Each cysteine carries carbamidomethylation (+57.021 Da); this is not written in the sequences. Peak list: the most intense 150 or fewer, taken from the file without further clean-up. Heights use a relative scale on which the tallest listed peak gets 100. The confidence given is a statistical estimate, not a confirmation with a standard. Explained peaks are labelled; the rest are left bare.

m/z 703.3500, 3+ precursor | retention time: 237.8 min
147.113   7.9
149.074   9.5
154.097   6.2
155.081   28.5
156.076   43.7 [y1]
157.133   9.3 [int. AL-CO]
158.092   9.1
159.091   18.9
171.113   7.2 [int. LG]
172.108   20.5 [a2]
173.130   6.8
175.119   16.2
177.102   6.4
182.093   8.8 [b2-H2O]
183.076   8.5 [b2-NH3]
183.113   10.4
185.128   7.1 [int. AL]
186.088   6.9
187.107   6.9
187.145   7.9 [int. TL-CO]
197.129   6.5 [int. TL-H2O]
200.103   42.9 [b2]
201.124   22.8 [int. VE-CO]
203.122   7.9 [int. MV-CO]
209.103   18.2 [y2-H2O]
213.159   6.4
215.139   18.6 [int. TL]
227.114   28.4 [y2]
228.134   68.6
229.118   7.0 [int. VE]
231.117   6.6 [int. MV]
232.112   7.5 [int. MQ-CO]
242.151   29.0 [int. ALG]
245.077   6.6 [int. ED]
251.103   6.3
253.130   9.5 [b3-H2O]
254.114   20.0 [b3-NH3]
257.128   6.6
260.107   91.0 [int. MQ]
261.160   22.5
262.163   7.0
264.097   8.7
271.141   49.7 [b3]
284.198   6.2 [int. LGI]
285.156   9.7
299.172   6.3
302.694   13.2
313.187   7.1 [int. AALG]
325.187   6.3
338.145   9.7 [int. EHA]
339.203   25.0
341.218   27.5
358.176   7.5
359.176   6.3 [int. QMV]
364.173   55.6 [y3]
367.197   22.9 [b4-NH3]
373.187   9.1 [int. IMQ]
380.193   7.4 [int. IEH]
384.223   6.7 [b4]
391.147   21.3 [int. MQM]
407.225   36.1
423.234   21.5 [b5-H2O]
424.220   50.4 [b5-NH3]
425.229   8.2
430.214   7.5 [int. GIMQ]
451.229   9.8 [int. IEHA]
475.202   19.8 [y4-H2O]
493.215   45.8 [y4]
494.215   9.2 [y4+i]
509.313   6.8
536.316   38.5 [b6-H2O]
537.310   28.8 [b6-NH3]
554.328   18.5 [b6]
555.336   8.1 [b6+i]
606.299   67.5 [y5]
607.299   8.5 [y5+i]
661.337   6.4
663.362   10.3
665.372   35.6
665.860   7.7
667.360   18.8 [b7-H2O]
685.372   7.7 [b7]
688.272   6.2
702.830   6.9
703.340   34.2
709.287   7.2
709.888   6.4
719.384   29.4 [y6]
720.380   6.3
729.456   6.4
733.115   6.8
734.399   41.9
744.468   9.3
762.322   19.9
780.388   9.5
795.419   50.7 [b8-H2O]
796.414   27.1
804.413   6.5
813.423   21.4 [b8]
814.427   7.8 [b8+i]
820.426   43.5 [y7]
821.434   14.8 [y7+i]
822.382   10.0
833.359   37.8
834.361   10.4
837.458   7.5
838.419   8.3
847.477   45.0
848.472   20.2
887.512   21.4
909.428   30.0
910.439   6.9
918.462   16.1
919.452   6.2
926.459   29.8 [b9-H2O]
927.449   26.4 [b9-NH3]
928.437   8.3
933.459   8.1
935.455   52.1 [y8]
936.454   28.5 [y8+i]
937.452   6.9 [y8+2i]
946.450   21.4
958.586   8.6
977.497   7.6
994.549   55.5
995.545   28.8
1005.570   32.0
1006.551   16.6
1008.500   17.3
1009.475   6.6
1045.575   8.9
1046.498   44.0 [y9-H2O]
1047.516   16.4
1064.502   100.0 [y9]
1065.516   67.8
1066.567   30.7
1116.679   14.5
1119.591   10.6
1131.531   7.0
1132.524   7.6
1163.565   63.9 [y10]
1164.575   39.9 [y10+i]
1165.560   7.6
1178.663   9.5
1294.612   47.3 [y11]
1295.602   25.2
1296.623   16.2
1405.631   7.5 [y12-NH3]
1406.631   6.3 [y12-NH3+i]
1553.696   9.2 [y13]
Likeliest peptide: QAALGIMQMVEDTLIEHAH selected as M+1 90%
PTMs: none
Monoisotopic mass: 2106.0238 Da
Intensity explained: 55%
Protein's organism: Homo sapiens
Precursor neutral mass: 2107.028 Da (M+1 peak)
Residues the ladder does not order: Q1-A2, G5-I6

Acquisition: The sample was prepared from Homo sapiens. Sample conditions: strain: OVISE; material: cultured cells; genotype: ARID1A mutant with tet-inducible wild-type ARID1A; treatment: doxycycline (ARID1A induction); dose: 1 µg/ml; time: 96 h; medium: RPMI 1640 with 10% fetal calf serum. The experiment used HCD for fragmentation.